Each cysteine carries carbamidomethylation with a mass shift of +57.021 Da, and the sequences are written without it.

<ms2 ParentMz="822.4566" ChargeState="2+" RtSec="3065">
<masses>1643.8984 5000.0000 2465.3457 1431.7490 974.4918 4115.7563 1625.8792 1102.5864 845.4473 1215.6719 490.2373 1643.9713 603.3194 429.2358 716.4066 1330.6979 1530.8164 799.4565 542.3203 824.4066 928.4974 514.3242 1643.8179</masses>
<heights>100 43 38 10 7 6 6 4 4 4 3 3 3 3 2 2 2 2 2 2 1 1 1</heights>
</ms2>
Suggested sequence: LVTDLKEELLSNNR
ID confidence: 0.99
Calculated monoisotopic mass: 1642.8890 Da; Mass error: +5.9 ppm; Intensity explained: 60%; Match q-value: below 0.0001; Measured neutral mass: 1642.899 Da
Labelled peaks: precursor 1643.8984, y12 1431.7490, y8 974.4918, y9 1102.5864, y7 845.4473, y10 1215.6719, y4 490.2373, y5 603.3194, b4 429.2358, y6 716.4066, y11 1330.6979, y13 1530.8164, b7 799.4565, b5 542.3203, b8 928.4974, a5 514.3242

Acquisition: The sample was obtained from Adineta vaga. Sample details: material: whole animal soluble protein extract. Peptides were generated by digestion with trypsin. The data come from timsTOF Pro.